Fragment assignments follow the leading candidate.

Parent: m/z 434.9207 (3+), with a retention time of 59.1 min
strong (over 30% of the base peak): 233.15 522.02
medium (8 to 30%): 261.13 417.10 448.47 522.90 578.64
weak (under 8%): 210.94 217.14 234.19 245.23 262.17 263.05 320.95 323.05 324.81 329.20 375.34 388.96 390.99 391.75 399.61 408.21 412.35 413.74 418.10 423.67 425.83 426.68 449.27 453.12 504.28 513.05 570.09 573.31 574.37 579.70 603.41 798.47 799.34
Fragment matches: [(233.15, "y2"), (261.13, "b2"), (408.21, "b3"), (448.47, "y8^2"), (522.02, "y9^2"), (573.31, "y5"), (574.37, "y5 13C"), (578.64, "y10^2"), (798.47, "y7"), (799.34, "y7 13C")]
Candidates, best first:
1) FLFPPKPKDTL, 50%
2) FIFPPKPKDTL, 50%
Leucine and isoleucine cannot be told apart here.
Measured neutral mass: 1301.740 Da

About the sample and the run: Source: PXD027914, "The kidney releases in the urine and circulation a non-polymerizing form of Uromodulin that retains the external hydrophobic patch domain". This one is from Homo sapiens. Conditions of this sample: method: Orbitrap Fusion Lumos, chymotrypsin digest, CID. The digesting enzyme was chymotrypsin. Fragmented using CID. Expect fragment mass errors of up to 0.5 m/z.